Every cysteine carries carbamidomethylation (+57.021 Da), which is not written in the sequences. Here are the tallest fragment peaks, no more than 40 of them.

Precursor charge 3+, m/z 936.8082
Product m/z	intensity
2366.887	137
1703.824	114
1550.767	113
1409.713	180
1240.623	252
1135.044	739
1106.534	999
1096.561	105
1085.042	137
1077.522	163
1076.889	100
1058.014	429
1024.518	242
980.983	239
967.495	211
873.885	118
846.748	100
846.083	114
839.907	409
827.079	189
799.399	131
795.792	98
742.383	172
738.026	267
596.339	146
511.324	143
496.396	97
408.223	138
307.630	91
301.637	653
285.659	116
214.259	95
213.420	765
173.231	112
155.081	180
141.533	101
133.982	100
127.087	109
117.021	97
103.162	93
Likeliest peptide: GLTGPIGPPGPGGAPGDKGEAGPAGPSGPTGAR picked at isotope +1
Posterior probability: 90%
Mods: none | Explained intensity: 50% | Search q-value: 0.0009 | Observed mass: 2807.403 Da (M+1 peak)
Explained peaks:
ion	m/z
y8	742.383
y9	799.399
y11	967.495
y12	1024.518
y16	1409.713
y19(2+)	839.907
y23(2+)	980.983
y25(2+)	1058.014
y26(2+)	1106.534
y27(2+)	1135.044
y30(3+)	846.083
b7	596.339
b5-18	408.223
internal GP-28	127.087
internal GP	155.081

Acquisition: The sample was taken from Xenopus laevis. Sample details: material: calvaria bone (frontoparietal); time: stage NF60 (metamorphic tadpole). Digestion: trypsin. How were the spectra acquired? On Q Exactive HF-X, using HCD.